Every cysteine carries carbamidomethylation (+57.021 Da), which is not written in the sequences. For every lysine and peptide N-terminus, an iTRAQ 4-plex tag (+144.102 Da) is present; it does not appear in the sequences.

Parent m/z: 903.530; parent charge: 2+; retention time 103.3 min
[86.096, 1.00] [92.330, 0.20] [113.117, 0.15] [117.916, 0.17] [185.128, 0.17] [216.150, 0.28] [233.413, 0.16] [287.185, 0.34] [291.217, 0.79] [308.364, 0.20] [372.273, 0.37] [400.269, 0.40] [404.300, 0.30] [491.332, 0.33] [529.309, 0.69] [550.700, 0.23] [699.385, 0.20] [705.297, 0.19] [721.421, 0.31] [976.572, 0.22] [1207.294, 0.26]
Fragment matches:
291.22 → y1 +K
404.30 → y2 +L
491.33 → y3 +S
721.42 → y5 +TE
976.57 → y8 +AAI
216.15 → b1 +A
287.19 → b2 +A
400.27 → b3 +L
529.31 → b4 +E
699.39 → b6-H2O
372.27 → a3
185.13 → AL internal
86.10 → immonium L/I
Rank 1: AALESTLAAITESLK [99%]
Formula: C74[13C]6H140N18[15N]2O26; Calculated monoisotopic mass: 1805.0390 Da; Matched intensity: 78%; Bond coverage: 9 of 14; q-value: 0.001

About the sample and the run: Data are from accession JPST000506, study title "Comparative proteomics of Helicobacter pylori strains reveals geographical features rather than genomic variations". Experimental condition: organism: Helicobacter pylori. Digested with trypsin.